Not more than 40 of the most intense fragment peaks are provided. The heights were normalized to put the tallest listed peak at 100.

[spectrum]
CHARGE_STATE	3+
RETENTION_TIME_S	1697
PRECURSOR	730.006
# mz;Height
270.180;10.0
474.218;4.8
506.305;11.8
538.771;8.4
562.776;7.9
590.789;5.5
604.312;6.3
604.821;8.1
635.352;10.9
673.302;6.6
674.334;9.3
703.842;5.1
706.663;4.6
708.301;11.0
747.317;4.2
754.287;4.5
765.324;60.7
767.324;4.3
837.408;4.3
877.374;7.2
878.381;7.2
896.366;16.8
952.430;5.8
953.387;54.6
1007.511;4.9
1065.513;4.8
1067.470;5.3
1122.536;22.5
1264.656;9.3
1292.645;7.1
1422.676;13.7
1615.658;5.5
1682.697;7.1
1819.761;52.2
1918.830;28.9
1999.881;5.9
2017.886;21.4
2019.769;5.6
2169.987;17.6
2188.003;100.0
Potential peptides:
1. AVVVHEKEDDLGMGTDEESK (99%)
Bond coverage: 11 of 19
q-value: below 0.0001
Precursor neutral mass: 2186.996 Da
Assignments:
* 270.18 = b3
* 474.22 = y4-H2O
* 506.31 = b5
* 635.35 = b6
* 673.30 = y18+++
* 708.30 = y6
* 747.32 = y7-H2O
* 765.32 = y7
* 896.37 = y8
* 953.39 = y9
* 1007.51 = b9
* 1122.54 = b10
* 1264.66 = a12
* 1292.65 = b12
* 1682.70 = y15
* 1819.76 = y16
* 1918.83 = y17
* 1999.88 = y18-H2O
* 2017.89 = y18
* 2188.00 = precursor

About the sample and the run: Peptides were produced with trypsin as the protease. What were the spectra measured on? timsTOF Pro.